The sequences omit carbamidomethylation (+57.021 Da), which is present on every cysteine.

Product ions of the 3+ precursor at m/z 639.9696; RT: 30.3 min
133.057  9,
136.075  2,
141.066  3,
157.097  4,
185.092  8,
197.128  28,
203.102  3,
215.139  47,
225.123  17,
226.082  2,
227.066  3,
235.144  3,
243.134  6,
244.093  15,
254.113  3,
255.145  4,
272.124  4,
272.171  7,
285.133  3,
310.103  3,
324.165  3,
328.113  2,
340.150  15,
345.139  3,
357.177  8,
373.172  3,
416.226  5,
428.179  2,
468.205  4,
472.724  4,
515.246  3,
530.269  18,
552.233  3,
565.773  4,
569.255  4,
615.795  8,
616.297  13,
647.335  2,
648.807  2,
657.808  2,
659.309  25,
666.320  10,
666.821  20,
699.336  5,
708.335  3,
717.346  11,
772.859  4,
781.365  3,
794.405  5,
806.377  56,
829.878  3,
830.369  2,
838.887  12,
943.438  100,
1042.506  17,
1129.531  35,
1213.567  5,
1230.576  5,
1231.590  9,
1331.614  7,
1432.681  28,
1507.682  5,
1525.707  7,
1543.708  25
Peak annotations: 272.17: y2 +PR, 416.23: y4 +GS, 530.27: y5 +N, 659.31: y6 +E, 806.38: y7 +F, 943.44: y8 +H, 1042.51: y9 +V, 1129.53: y10 +S, 1230.58: y11 +T, 615.80: y11++, 666.32: y12++ +T, 1432.68: y13 +T, 243.13: b2 +EL, 255.15: y2-NH3, 1213.57: y11-NH3, 657.81: y12-NH3++, 708.34: y13-NH3++, 1543.71: y14-NH3, 829.88: y15-NH3++, 225.12: b2-H2O, 340.15: b3-H2O, 468.21: b4-H2O, 569.26: b5-H2O, 215.14: a2, 157.10: internal SP-CO, 185.09: internal SP, 203.10: internal TT, 244.09: internal DQ, 285.13: internal HF, 324.17: internal SVH, 345.14: internal DQT, 357.18: internal LDQ
Call: ELDQTTTSVHFENGSPR
Match probability: 99%
Calculated monoisotopic mass: 1916.8864 Da; Explained intensity: 72%; Backbone bonds with an ion: 12 of 16; Protein's organism: Sordaria macrospora; Order not fixed by the main ion series: E1-L2, D3-Q4, G14-S15, P16-R17

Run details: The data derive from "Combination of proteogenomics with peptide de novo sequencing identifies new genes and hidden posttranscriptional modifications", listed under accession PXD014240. This one is from Sordaria macrospora. enzyme=trypsin.